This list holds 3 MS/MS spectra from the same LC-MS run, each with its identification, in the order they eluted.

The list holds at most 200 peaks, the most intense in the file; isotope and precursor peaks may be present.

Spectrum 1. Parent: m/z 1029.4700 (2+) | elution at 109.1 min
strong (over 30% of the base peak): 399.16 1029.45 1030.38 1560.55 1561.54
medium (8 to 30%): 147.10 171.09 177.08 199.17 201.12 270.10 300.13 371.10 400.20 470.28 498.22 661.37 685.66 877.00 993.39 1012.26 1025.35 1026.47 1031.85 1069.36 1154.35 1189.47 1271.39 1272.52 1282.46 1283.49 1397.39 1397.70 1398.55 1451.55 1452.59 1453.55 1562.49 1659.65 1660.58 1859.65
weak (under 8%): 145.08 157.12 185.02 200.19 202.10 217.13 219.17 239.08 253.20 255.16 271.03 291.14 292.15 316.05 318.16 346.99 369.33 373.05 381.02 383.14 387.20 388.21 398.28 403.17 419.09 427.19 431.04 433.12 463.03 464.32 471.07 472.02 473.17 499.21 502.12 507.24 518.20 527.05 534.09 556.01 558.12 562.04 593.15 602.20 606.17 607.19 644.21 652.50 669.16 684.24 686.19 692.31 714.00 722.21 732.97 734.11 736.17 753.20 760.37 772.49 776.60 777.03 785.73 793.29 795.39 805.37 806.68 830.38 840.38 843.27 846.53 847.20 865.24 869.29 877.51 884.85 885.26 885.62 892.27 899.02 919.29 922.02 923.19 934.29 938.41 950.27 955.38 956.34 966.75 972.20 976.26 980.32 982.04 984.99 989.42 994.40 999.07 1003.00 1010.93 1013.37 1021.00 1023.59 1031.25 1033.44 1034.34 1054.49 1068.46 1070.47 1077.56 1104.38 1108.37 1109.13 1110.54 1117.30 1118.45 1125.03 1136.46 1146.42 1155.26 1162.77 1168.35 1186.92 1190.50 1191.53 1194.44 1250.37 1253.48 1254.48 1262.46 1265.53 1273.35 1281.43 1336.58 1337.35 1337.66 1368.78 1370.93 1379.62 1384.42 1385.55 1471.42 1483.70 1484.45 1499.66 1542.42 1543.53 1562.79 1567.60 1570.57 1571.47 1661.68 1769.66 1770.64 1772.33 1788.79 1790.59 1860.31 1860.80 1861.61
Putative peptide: VVAEVYDQERFDN[Deamidated]SDLSA
Match confidence: 0.85
Mass error: +1.4 ppm; Intensity explained: 31%
Peak assignments:
171.09	a2
177.08	y2
199.17	b2
270.10	b3
371.10	a4
387.20	y4-H2O
399.16	b4
400.20	b4 isotope
470.28	a5
498.22	b5
499.21	b5 isotope
607.19	y6
661.37	b6
722.21	y7
830.38	y14++
869.29	y8
1025.35	y9
1026.47	y9 isotope
1033.44	b9
1136.46	y10-H2O
1154.35	y10
1155.26	y10 isotope
1189.47	b10
1190.50	b10 isotope
1282.46	y11
1283.49	y11 isotope
1336.58	b11
1397.39	y12
1451.55	b12
1452.59	b12 isotope
1560.55	y13
1561.54	y13 isotope
1659.65	y14
1660.58	y14 isotope
1788.79	y15
1859.65	y16

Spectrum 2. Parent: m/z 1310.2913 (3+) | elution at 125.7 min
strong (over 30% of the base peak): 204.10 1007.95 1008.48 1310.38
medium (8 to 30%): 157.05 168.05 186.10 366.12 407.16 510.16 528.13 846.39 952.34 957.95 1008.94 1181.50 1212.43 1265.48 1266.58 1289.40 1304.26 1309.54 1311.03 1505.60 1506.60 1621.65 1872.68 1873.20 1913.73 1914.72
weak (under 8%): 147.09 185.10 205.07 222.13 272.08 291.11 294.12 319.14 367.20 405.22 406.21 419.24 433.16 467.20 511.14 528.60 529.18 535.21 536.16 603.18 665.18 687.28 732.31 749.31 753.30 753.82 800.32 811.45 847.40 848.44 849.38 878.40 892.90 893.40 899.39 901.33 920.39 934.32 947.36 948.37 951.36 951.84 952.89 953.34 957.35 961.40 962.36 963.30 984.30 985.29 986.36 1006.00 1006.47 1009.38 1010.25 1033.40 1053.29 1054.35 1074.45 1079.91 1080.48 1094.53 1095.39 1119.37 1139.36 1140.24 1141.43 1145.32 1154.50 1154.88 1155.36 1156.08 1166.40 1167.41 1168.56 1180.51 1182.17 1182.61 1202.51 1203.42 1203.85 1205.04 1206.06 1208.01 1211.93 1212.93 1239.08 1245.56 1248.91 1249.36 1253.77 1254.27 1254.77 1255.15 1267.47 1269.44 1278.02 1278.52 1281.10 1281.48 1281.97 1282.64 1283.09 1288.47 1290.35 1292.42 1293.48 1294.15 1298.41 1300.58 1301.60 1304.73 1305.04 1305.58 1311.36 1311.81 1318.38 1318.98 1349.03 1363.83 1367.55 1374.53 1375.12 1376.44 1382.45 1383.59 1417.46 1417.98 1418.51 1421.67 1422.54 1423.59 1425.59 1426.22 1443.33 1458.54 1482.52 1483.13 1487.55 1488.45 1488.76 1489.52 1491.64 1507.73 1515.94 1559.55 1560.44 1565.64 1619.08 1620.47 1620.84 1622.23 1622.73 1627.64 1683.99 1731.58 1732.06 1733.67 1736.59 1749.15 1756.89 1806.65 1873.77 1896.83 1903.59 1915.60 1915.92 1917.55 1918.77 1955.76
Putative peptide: SPPNAGYLVM[Oxidation]VSHGASAEEPPSLDPVQSFSQEAVNSGR picked at isotope +1
Match confidence: 0.90
Intensity explained: 21%
Peak assignments:
157.05	a2 or y1-H2O
185.10	b2
319.14	y3
433.16	y4
467.20	b5
603.18	y6
687.28	b7
732.31	y7
753.30	y14++
800.32	b8
899.39	b9
947.36	y9
948.37	y9 isotope
957.35	b19++
961.40	y28+++
1007.95	y19++
1094.53	y10
1181.50	y11
1212.43	b24++
1281.10	y37+++
1304.26	precursor-H2O+++
1505.60	y14
1506.60	y14 isotope
1620.84	y15
1621.65	y31++
1733.67	y16
1872.68	y36++
1913.73	b19
1914.72	b19 isotope

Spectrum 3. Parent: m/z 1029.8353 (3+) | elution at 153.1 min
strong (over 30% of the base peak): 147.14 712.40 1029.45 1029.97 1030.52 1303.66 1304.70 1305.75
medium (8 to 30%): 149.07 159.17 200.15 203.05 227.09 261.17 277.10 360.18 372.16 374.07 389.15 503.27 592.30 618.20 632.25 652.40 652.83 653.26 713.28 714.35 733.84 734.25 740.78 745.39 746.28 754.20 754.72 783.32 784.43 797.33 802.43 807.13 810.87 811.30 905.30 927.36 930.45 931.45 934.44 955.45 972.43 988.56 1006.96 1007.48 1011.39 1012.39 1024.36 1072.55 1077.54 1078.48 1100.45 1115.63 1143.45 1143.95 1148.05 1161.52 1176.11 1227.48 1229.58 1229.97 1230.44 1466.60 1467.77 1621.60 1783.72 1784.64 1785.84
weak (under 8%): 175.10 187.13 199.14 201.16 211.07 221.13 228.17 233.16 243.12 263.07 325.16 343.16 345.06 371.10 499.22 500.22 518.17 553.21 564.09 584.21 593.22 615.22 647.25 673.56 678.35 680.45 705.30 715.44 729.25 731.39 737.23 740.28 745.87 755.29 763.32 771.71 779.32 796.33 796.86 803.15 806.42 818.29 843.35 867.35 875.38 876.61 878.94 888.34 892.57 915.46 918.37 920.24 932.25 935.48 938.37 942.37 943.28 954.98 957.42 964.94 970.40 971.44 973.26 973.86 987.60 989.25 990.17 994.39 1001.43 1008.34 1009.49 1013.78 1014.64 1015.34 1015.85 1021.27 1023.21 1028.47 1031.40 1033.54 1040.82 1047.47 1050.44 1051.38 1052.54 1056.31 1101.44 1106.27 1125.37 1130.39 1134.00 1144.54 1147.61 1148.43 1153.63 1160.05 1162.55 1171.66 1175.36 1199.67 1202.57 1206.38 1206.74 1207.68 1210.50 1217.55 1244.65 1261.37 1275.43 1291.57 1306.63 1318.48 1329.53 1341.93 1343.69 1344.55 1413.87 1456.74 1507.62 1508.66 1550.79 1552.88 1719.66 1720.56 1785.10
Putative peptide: YPVKPEEM[Oxidation]DWSELYPEFFAPLIQNK picked at isotope +1
Match confidence: 0.98
Intensity explained: 29%
Peak assignments:
147.14	y1
159.17	immonium W
233.16	a2
261.17	y2 or b2
360.18	b3
371.10	y3-H2O
372.16	y3-NH3
389.15	y3
652.40	y11++
712.40	y6
713.28	y6 isotope
733.84	y12++
745.39	b12-H2O++
754.20	b12++
783.32	y7
784.43	y7 isotope
810.87	b13++
843.35	b7
930.45	y8
931.45	y8 isotope
972.43	b8-H2O
973.26	b8-H2O isotope
1077.54	y9
1143.45	b18-H2O++
1227.48	b20-H2O++
1303.66	y11
1304.70	y11 isotope
1466.60	y12
1507.62	b12
1508.66	b12 isotope
1783.72	b14
1784.64	b14 isotope

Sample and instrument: The sample under study is from Mus musculus. The enzyme used for digestion was trypsin. Data were collected with HCD fragmentation on Orbitrap Fusion Lumos. Low-resolution MS/MS; allow 0.5 m/z on fragment masses.